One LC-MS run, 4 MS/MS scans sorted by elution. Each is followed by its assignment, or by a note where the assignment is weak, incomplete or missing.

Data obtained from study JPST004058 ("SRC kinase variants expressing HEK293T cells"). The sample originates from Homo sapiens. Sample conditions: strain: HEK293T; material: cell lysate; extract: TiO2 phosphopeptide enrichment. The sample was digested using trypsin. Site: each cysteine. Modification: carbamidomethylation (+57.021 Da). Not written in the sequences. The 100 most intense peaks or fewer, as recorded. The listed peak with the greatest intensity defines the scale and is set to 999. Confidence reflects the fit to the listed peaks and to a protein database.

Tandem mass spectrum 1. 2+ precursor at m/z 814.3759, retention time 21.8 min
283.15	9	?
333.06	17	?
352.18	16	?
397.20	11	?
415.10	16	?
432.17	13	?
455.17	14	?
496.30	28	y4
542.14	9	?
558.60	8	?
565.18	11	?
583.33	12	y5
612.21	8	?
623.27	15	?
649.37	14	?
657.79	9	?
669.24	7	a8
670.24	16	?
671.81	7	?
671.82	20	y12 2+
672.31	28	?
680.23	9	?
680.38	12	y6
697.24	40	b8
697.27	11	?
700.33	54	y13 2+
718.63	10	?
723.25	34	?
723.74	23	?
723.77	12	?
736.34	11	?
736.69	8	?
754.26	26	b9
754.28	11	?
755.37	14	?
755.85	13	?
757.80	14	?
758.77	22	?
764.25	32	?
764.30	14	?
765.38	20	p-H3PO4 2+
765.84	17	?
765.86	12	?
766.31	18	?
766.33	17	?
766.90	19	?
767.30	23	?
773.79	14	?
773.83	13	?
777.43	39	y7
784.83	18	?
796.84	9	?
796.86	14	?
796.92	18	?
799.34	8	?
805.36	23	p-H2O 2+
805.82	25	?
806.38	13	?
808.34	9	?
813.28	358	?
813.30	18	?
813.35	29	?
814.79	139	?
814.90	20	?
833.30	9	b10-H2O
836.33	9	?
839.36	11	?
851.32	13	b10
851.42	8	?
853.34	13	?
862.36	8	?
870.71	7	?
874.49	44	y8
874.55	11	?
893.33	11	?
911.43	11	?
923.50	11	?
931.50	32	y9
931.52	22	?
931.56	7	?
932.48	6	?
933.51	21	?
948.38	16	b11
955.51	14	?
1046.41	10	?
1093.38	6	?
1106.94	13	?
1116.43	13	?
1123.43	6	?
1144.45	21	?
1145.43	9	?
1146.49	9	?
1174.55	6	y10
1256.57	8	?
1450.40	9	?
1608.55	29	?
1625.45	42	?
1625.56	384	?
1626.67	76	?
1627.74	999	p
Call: GGGGGPAY(ph)GPPPSLHAR
P(correct): 0.90
Calculated monoisotopic mass: 1626.7304 Da | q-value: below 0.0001 | Measured neutral mass: 1626.737 Da

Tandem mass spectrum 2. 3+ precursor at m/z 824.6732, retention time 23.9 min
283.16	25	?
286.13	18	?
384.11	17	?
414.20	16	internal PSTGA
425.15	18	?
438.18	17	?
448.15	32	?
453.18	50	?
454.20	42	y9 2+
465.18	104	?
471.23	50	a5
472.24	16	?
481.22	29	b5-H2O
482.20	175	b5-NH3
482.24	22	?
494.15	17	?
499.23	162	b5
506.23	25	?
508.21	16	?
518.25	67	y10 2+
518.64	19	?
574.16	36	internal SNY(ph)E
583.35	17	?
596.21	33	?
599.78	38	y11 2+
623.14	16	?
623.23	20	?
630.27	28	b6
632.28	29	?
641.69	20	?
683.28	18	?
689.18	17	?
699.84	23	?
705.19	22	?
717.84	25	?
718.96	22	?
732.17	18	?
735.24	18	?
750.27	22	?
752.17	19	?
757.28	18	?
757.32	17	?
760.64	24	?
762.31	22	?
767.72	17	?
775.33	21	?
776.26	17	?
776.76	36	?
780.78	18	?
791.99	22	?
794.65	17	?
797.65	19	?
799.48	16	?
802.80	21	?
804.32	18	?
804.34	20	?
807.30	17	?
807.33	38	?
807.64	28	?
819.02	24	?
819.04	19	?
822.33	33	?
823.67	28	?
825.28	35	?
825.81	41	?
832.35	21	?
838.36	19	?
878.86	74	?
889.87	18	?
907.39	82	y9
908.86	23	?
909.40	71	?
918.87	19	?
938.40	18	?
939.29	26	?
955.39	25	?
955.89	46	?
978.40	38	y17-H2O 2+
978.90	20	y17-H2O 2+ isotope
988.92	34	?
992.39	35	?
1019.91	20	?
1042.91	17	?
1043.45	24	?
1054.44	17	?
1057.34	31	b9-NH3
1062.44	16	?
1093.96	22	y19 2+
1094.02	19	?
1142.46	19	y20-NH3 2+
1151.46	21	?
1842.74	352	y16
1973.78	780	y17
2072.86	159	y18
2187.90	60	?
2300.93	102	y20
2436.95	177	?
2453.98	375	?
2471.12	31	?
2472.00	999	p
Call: GNNNVMSNY(ph)EAYKPSTGAM(ox)GDR
P(correct): 0.85
Calculated monoisotopic mass: 2470.9883 Da | Measured neutral mass: 2470.998 Da

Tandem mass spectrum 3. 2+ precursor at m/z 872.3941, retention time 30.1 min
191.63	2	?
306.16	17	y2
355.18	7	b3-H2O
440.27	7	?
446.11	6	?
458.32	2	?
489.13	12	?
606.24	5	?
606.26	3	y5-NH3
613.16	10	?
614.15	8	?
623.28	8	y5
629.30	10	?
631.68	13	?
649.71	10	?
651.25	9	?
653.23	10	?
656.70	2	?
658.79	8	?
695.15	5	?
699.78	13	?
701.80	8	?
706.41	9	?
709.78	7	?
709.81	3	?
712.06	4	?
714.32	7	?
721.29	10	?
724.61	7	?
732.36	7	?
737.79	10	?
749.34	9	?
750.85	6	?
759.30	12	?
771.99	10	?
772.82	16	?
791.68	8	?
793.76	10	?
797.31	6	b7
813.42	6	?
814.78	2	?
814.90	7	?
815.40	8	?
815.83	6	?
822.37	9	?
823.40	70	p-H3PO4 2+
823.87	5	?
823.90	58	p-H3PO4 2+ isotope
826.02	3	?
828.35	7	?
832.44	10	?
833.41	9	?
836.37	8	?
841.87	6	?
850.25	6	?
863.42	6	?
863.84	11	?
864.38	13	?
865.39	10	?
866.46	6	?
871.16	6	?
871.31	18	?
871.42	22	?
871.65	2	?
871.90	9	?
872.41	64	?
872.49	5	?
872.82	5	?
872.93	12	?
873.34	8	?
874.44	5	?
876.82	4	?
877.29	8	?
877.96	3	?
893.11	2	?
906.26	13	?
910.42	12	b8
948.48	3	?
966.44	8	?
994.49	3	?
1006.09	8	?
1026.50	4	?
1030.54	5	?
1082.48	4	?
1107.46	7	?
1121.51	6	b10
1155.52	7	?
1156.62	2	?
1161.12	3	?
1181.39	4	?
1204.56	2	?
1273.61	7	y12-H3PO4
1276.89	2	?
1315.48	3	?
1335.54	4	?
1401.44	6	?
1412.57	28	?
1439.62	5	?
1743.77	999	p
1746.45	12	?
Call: RSESS(ph)GILPNTTDMR
P(correct): 0.20
Could also be: RSES(ph)SGILPNTTDMR (0.20); RS(ph)ESSGILPNTTDMR (0.15)
Measured neutral mass: 1742.774 Da

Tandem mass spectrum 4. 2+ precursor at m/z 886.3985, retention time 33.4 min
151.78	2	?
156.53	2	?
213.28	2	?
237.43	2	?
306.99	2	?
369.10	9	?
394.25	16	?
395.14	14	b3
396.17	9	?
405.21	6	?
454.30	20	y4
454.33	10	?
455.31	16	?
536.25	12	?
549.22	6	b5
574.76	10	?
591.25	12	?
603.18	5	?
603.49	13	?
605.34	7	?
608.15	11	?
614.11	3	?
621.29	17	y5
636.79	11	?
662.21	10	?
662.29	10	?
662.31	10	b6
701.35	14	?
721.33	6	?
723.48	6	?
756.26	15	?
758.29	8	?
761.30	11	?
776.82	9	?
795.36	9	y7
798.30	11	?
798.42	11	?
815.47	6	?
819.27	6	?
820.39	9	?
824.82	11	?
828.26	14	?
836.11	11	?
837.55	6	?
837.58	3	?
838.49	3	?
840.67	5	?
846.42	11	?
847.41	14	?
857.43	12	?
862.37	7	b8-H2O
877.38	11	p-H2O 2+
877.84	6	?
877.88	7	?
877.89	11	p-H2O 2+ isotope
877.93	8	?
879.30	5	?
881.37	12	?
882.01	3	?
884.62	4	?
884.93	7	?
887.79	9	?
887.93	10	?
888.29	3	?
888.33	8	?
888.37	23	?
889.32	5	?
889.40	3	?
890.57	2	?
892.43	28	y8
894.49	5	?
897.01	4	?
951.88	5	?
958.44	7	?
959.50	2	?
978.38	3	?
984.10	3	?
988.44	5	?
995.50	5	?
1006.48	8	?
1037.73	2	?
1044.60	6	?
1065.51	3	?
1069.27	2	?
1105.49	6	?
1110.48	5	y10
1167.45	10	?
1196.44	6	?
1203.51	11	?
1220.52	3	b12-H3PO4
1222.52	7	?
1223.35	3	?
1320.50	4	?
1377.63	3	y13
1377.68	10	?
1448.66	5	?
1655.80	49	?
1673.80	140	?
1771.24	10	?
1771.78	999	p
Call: RAS(ph)PGLSMPSSS(ph)PPIK
P(correct): 0.70
Could also be: RAS(ph)PGLSMPSS(ph)SPPIK (0.10); RAS(ph)PGLSMPS(ph)SSPPIK (0.05)
Measured neutral mass: 1770.782 Da